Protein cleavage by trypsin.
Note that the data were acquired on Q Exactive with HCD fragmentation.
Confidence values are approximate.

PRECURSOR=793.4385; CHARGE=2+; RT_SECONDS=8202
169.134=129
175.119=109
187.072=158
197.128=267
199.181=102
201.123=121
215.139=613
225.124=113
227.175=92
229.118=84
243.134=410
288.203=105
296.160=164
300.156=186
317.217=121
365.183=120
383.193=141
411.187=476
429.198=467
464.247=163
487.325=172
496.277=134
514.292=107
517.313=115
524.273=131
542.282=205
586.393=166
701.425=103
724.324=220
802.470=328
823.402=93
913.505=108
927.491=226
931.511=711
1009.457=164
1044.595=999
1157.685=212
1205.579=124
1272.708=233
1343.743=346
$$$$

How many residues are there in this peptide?
Length: 15 residues.

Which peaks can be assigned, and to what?
m/z 317.217: y3
m/z 487.325: y5
m/z 586.393: y6
m/z 701.425: y7
m/z 802.470: y8
m/z 931.511: y9
m/z 1044.595: y10
m/z 1157.685: y11
m/z 1272.708: y12
m/z 1343.743: y13
m/z 243.134: b2
m/z 429.198: b4
m/z 542.282: b5
m/z 913.505: y9-H2O
m/z 514.292: y10-NH3 2+
m/z 225.124: b2-H2O
m/z 296.160: b3-H2O
m/z 411.187: b4-H2O
m/z 524.273: b5-H2O
m/z 215.139: a2
m/z 187.072: int AD
m/z 199.181: int II-CO
m/z 201.123: int DI-CO
m/z 227.175: int II
m/z 229.118: int DI
m/z 300.156: int IAD

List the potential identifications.
EIADIIETDVGLAVK, probability 0.99